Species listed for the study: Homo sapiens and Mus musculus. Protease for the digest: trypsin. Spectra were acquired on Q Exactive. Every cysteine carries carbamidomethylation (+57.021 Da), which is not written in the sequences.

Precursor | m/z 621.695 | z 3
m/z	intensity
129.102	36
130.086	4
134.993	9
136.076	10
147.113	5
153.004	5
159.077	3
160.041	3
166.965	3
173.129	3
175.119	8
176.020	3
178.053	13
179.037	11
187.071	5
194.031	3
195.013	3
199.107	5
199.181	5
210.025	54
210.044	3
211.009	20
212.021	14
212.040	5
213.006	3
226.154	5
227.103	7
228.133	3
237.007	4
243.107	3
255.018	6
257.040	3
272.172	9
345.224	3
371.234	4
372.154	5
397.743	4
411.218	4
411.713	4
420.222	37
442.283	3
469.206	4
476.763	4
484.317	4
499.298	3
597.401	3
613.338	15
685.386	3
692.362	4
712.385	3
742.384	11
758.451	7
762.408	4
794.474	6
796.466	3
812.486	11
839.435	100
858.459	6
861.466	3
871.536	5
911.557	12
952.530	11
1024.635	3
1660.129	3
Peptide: LLKEIQSVLPENQVPR
Match confidence: 99%
Calculated mass: 1862.0625 Da
Backbone bonds with an ion: 10 of 15
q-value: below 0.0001
Protein: 1,25-dihydroxyvitamin D(3) 24-hydroxylase, mitochondrial (CYP24A1, Q07973)
Protein positions: 352-367
Organism: Homo sapiens
Precursor neutral mass: 1862.063 Da
Residues the ladder does not order: L1-E4, Q6-S7, Q13-V14
Fragment matches: 175.119 = y_1, 272.172 = y_2, 499.298 = y_4, 613.338 = y_5, 742.384 = y_6, 839.435 = y_7, 420.222 = y_7^2, 952.530 = y_8, 476.763 = y_8^2, 484.317 = b_4, 597.401 = b_5, 812.486 = b_7, 911.557 = b_8, 1024.635 = b_9, 796.466 = b_14^2, 411.218 = y_7-H2O^2, 411.713 = y_7-NH3^2, 794.474 = b_7-H2O, 397.743 = b_7-H2O^2, 199.181 = a_2, 199.107 = internal PE-CO, 227.103 = internal PE, 228.133 = internal QV, 243.107 = internal NQ, 372.154 = internal ENQ, 469.206 = internal PENQ